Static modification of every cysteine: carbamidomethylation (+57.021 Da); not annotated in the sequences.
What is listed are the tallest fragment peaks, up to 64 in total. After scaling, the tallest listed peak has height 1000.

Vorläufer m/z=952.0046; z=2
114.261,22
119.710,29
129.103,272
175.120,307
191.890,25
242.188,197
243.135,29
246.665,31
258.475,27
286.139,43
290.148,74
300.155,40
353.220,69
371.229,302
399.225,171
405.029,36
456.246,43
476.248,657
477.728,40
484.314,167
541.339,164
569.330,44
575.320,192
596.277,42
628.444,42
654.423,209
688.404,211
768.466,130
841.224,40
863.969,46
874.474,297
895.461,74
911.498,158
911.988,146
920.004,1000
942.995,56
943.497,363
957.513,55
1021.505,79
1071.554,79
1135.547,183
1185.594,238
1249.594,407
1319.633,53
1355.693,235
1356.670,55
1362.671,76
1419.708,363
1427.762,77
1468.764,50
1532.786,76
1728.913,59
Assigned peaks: 175.12 [y1 +R], 290.15 [y2 +D], 476.25 [y4 +SV], 575.32 [y5 +V], 688.40 [y6 +L], 874.47 [y8 +GE], 1021.51 [y9 +M[Oxidation]], 1135.55 [y10 +N], 1249.59 [y11 +N], 1362.67 [y12 +I], 1419.71 [y13 +G], 1532.79 [y14 +L], 895.46 [y16^2+ +KE], 242.19 [b2 +LK], 371.23 [b3 +E], 484.31 [b4 +L], 541.34 [b5 +G], 654.42 [b6 +I], 768.47 [b7 +N], 1427.76 [b13], 1728.91 [b16 +SVD], 1071.55 [y10-CH4SO], 1185.59 [y11-CH4SO], 1355.69 [y13-CH4SO], 353.22 [b3-H2O], 920.00 [precursor-CH4SO^2+], 943.00 [precursor-H2O^2+], 943.50 [precursor-NH3^2+], 243.14 [int EL], 300.16 [int ELG], 399.23 [int GELV]
Match: LKELGINNM[Oxidation]GELVSVDR
Reliability: 99%
Other contenders: none close
PTMs: oxidation on M9
Molecular formula: C80H139N23O28S
Calculated monoisotopic mass: 1901.9881 Da
Error: +3.5 ppm
Bond coverage: 14 of 16
Protein's organism: Homo sapiens
Order not fixed by the main ion series: G10-E11, S14-V15

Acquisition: Derived from Homo sapiens. Enzymatic digestion was performed using trypsin. The data were collected using HCD fragmentation.